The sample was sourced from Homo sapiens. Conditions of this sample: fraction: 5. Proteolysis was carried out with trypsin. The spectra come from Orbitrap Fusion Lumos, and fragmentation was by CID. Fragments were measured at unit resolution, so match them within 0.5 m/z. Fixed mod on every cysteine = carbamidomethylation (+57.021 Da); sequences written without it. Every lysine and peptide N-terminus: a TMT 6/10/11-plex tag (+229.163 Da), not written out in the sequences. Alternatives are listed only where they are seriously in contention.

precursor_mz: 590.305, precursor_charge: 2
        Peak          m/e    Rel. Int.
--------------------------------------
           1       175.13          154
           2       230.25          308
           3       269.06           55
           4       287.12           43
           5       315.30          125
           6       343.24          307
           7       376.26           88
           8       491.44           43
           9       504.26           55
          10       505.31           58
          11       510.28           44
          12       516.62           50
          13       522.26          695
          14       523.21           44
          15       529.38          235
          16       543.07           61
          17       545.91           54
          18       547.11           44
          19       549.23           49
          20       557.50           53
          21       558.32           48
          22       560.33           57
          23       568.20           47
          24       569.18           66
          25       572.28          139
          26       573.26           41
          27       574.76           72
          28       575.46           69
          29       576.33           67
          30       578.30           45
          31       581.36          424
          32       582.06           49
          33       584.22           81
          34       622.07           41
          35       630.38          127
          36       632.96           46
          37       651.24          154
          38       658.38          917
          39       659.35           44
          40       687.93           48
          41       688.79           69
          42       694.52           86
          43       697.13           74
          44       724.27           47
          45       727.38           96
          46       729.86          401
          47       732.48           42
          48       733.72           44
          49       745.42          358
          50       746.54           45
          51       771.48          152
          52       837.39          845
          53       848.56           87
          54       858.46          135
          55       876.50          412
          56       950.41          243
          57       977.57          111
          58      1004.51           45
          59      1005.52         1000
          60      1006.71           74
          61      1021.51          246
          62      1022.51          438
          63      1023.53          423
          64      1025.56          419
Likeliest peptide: LWESMER 99%
Calculated monoisotopic mass: 1178.5957 Da
Backbone bonds with an ion: 6 of 6
Protein match: Pleckstrin homology-like domain family B member 1 (PHLDB1, Q86UU1)
Taxon: Homo sapiens
Neutral mass: 1178.595 Da
Identified fragments: y1 = 175.13, y2-NH3 = 287.12, a1 = 315.30, b1 = 343.24, y4-H2O = 504.26, y4-NH3 = 505.31, y4 = 522.26, y4 iso1 = 523.21, b2 = 529.38, precursor-H2O^2+ = 581.36, a3 = 630.38, y5 = 651.24, b3 = 658.38, b3 iso1 = 659.35, b4-H2O = 727.38, b4 = 745.42, b4 iso1 = 746.54, y6 = 837.39, b5-H2O = 858.46, b5 = 876.50, b6 = 1005.52, b6 iso1 = 1006.71